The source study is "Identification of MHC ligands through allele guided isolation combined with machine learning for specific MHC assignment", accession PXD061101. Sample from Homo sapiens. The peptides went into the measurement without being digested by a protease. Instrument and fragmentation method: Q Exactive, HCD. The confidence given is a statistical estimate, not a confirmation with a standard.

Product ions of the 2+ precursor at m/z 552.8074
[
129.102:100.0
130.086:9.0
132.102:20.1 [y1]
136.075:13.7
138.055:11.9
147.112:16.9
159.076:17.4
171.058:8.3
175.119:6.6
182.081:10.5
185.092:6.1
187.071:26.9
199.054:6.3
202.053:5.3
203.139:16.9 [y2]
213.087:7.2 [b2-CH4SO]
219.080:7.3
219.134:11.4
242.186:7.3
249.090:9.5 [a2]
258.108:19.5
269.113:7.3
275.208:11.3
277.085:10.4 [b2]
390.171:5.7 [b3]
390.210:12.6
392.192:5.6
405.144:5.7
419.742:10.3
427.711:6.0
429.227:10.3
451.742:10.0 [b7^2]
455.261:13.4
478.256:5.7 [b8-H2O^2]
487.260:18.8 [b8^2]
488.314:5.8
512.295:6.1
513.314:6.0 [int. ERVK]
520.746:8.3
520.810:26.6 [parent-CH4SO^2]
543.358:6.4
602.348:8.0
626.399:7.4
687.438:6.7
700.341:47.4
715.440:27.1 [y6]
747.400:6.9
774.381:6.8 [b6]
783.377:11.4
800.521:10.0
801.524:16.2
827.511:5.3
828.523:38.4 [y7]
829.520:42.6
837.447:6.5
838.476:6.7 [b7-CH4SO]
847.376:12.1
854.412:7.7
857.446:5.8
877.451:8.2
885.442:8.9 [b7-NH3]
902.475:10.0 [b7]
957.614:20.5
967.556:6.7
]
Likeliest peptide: M[+15.9949]ELERVKAL (very strong, 99%)
PTMs: oxidation on M1 | Theoretical neutral mass: 1103.6009 Da | Error: -0.6 ppm | Matched intensity: 27% | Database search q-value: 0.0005 | Protein: Bifunctional apoptosis regulator (BFAR, Q9NZS9) | Position in protein: 241-249 | Precursor neutral mass: 1103.600 Da